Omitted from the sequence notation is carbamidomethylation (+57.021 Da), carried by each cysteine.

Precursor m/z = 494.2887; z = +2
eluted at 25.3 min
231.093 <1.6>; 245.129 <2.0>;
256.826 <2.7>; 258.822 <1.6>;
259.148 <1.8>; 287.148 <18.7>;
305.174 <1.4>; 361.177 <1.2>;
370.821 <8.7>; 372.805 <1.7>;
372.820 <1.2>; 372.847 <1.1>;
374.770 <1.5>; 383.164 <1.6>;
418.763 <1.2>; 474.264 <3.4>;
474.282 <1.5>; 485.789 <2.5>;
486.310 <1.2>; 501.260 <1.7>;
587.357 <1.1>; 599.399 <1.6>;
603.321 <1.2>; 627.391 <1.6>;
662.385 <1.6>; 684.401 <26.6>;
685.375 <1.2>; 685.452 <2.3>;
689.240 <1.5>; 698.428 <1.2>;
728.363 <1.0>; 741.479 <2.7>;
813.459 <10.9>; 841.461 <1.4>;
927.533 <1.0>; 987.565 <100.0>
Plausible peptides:
1. FRPILADR [very strong]
Mods: none; Chemical formula: C45H74N14O11; Calculated monoisotopic mass: 986.5661 Da; Precursor mass error: -3.3 ppm; Intensity explained: 77%; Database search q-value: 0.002; Protein: FtsZ-localized protein A (fzlA, A0A0H3CDY2); Precursor neutral mass: 986.563 Da; Peptide ends: one end was not made by the enzyme; Stretches of unproven order: F1-R2
Matched peaks: 361.177 is y3; 474.264 is y4; 587.357 is y5; 684.401 is y6; 627.391 is b5; 698.428 is b6; 813.459 is b7; 287.148 is b2-NH3; 599.399 is a5; 987.565 is precursor

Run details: The sample under study is from Caulobacter vibrioides NA1000. Sample conditions: strain: NA1000; medium: PYE. The sample was digested using trypsin. Source instrument: timsTOF Pro.